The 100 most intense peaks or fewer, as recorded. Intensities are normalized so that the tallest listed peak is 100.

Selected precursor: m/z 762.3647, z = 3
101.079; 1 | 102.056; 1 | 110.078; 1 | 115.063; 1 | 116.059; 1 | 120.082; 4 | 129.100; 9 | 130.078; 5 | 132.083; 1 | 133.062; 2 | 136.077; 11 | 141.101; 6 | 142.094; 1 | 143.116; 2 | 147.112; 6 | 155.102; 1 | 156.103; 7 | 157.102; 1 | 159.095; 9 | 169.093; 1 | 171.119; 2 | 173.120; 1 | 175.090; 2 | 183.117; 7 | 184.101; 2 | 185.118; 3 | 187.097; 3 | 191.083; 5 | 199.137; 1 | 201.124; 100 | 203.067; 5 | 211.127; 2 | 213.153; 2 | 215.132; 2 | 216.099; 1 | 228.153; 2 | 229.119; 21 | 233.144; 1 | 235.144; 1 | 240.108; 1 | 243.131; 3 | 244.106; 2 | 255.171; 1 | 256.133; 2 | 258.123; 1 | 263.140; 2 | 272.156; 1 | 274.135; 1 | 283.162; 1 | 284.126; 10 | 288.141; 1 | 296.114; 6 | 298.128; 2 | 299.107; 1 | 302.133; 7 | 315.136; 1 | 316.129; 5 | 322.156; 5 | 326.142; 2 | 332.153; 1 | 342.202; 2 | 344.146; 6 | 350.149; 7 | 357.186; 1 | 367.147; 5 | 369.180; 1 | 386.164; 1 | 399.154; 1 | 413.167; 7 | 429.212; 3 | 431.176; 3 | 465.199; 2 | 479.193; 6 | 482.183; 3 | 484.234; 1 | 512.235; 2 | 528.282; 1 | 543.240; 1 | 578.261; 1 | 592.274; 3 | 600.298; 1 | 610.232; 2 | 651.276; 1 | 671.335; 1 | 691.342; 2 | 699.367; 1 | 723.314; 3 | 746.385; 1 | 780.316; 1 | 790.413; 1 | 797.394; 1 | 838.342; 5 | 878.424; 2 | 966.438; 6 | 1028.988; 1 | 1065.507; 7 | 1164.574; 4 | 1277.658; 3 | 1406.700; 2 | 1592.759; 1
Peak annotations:
* 102.056 = imm E
* 136.077 = imm Y
* 147.112 = y(1)
* 201.124 = a(2)
* 203.067 = int(DS)
* 229.119 = b(2)
* 235.144 = int(VY-CO)
* 263.140 = int(VY)
* 284.126 = int(DSV-H2O)
* 302.133 = int(DSV)
* 316.129 = int(WE)
* 322.156 = int(YW-CO)
* 342.202 = int(ELV)
* 344.146 = b(3)
* 350.149 = int(YW)
* 367.147 = y(3)
* 413.167 = b(4)-H2O
* 429.212 = int(WEL)
* 431.176 = b(4)
* 465.199 = int(DSVY)
* 479.193 = int(YWE)
* 512.235 = b(5)-H2O
* 528.282 = int(WELV)
* 578.261 = int(VYWE)
* 592.274 = int(YWEL)
* 610.232 = y(5)
* 723.314 = y(6)
* 838.342 = y(7)
* 878.424 = y(14)²⁺
* 966.438 = y(8)
* 1028.988 = y(17)²⁺
* 1065.507 = y(9)
* 1164.574 = y(10)
* 1277.658 = y(11)
* 1406.700 = y(12)
Interpretation: DIDSVYWELVVKDIQDAC[+45.9877]K, 99%
Error: -1.4 ppm | Explained intensity: 66% | Bonds covered: 14 of 18 | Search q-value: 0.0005 | Precursor neutral mass: 2284.072 Da | Order taken from the database: D1-I2, Y6-W7, Q15-D16, A17-C18

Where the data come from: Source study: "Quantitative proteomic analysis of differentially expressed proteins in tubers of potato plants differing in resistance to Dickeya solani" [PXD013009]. The sample is from Solanum tuberosum. Sample details: material: tuber tissue. For digestion, trypsin was used. The mass spectrometer used for acquisition was Q Exactive.